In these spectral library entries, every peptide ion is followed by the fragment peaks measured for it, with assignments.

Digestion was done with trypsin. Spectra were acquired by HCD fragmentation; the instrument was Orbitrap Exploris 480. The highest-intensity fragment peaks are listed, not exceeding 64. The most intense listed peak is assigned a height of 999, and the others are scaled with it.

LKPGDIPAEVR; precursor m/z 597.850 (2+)
102.056	40	Imm-E
104.075	33	?
110.071	98	?
120.081	71	?
125.512	34	?
129.091	53	?
129.103	999	?
136.076	138	?
147.113	66	?
155.082	41	int(PG)
157.134	107	?
175.120	77	y1
185.129	98	?
201.123	36	?
227.538	33	?
228.136	36	?
242.186	122	b2
242.477	35	?
248.159	34	?
251.152	67	?
270.107	109	int(PGD)
274.186	50	y2
326.173	40	int(DIP)
355.199	116	?
383.192	120	int(PGDI)
474.256	49	?
477.259	446	y9^2+
497.280	59	?
541.299	122	y10^2+
570.360	38	?
571.324	340	y5
572.319	109	?
580.236	36	?
605.459	40	?
684.406	189	y6
751.391	61	?
799.442	46	y7
856.454	102	y8
883.295	63	?
939.682	45	?
953.511	910	y9
964.496	43	?
1080.517	97	?
1083.391	43	?
Conf.: 0.99

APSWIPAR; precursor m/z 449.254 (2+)
101.784	35	?
102.056	107	?
117.992	32	?
120.081	101	?
129.103	141	?
130.225	33	?
136.077	188	?
136.089	34	?
141.103	284	a2
157.098	65	int(PS-28)
159.078	43	?
159.093	48	Imm-W
169.098	181	b2
175.120	159	y1
185.094	113	int(PS)
185.165	243	?
213.161	108	?
246.124	59	int(SW-28)
249.162	102	?
274.122	67	int(SW)
288.203	41	?
326.186	66	y3-17
343.210	392	y3
359.241	55	?
371.172	66	int(PSW)
413.735	438	y7^2+
414.231	181	?
424.200	45	b4-18
456.297	326	y4
488.288	43	?
556.351	209	?
621.325	111	?
642.376	415	y5
687.387	201	?
711.393	63	y6-18
729.243	45	?
729.408	999	y6
739.397	65	?
826.459	52	y7
Conf.: 0.99